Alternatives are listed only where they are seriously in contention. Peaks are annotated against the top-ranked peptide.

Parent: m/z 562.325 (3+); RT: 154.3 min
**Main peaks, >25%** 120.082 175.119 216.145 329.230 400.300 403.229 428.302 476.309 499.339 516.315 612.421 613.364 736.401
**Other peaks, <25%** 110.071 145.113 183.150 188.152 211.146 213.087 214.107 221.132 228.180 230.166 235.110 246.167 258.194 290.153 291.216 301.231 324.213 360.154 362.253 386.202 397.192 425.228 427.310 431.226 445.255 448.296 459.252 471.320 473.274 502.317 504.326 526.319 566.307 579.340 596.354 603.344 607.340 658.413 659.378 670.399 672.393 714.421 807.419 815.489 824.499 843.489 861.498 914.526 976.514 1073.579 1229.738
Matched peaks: 175.119 y1, 403.229 y3, 516.315 y4, 613.364 y5, 714.421 y6, 861.498 y7, 976.514 y8, 1073.579 y9, 216.145 b1, 329.230 b2, 428.302 b3, 499.339 b4, 612.421 b5, 824.499 b7, 386.202 y3-NH3, 843.489 y7-H2O, 188.152 a1, 301.231 a2, 400.300 a3, 183.150 LP-CO internal, 211.146 LP internal, 213.087 PD internal, 360.154 PDF internal, 120.082 immonium F
Sequence: [+144.1021]-ALVALPDFTPIIDR
Estimated confidence: very high
Other possibilities: none
Elemental formula: C76[13C]3H129N18[15N]O21
Backbone bonds with an ion: 12 of 13
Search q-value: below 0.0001
Precursor neutral mass: 1683.953 Da

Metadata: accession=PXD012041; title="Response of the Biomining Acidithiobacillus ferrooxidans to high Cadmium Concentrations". The origin of the sample is Acidithiobacillus ferrooxidans ATCC 53993. The sample: strain: ATCC 53993; material: cells; itraq mix: control (114), adapted to 100 mM CdSO4 (115), 60 min shock in 75 mM CdSO4 (116). The peptides result from digestion with trypsin. Analysis was carried out on TripleTOF 5600.